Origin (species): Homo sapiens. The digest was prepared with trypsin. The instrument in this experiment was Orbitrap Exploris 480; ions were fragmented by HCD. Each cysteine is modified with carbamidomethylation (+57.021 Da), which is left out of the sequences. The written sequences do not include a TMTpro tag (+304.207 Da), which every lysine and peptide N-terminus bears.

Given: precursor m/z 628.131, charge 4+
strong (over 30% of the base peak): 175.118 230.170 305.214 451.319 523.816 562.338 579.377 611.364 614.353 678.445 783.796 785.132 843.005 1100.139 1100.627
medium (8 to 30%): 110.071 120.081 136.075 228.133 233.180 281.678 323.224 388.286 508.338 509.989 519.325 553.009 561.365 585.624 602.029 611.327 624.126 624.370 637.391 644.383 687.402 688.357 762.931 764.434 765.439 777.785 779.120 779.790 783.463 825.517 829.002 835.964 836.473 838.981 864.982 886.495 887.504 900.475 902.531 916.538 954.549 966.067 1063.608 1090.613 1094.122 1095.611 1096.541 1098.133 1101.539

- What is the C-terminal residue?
  Lysine, written K.

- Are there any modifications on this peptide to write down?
  No, there is none to report.

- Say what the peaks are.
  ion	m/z
Imm-F	120.081
y2-17^2	281.678
cleaved tag	305.214
y1	451.319
b5^3	519.325
y2-18	561.365
b6^3	562.338
y2	579.377
b7^3	611.364
b8^3	644.383
y3	678.445
y4	825.517
b6^2	843.005
b7^2	916.538
y5	954.549
b8^2	966.067

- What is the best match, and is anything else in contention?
  KKEEQEFVQK [fairly confident, 95%]

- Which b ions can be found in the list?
  b5, b6, b7 and b8.

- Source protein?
  Isoform 2 of STE20-like serine/threonine-protein kinase (SLK, Q9H2G2-2), residues 926 to 935.

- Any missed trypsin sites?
  Uncut after K1 and K2; total 2.